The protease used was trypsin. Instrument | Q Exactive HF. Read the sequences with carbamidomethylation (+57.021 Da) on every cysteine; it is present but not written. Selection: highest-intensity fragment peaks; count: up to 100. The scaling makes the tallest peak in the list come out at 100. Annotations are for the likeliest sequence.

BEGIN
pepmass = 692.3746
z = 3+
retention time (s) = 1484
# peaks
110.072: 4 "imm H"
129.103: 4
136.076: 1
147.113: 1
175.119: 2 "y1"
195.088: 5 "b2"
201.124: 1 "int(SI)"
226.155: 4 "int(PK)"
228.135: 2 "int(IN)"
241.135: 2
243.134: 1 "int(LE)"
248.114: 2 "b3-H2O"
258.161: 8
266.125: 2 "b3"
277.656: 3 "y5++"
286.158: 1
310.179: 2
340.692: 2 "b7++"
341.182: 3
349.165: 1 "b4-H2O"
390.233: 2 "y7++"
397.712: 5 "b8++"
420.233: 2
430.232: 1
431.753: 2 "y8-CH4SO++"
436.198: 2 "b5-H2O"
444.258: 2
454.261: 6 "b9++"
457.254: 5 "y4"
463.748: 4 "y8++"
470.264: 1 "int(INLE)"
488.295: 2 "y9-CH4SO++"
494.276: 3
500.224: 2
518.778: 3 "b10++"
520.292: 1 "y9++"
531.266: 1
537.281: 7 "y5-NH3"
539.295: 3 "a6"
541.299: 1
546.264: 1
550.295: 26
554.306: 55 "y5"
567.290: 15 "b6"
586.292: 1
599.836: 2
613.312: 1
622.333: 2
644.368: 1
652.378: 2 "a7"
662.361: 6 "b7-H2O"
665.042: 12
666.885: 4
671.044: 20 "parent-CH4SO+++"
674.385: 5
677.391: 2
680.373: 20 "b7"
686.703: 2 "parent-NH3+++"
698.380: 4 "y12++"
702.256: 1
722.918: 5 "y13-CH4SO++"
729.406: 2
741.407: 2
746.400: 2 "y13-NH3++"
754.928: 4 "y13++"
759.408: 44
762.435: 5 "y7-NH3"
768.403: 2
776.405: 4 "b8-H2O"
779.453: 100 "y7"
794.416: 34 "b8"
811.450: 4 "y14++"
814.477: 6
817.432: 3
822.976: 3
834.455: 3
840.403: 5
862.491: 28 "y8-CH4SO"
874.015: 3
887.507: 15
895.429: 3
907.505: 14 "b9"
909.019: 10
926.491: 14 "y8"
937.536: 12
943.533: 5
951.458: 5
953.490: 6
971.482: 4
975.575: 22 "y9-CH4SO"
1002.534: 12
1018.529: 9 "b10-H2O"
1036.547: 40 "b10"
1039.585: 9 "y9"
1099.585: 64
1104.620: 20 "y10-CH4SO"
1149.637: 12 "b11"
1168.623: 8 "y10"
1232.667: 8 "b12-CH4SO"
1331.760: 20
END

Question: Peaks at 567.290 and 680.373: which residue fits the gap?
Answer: gap=113.083; residue=leucine or isoleucine (L/I); residue mass=113.084

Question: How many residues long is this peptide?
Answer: The peptide has 19 residues.

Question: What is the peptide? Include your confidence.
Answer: {"HGATSIINLELM[+15.9949]PKPPANR": "99%"}

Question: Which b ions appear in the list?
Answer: b2, b3, b6, b7, b8, b9, b10 and b11.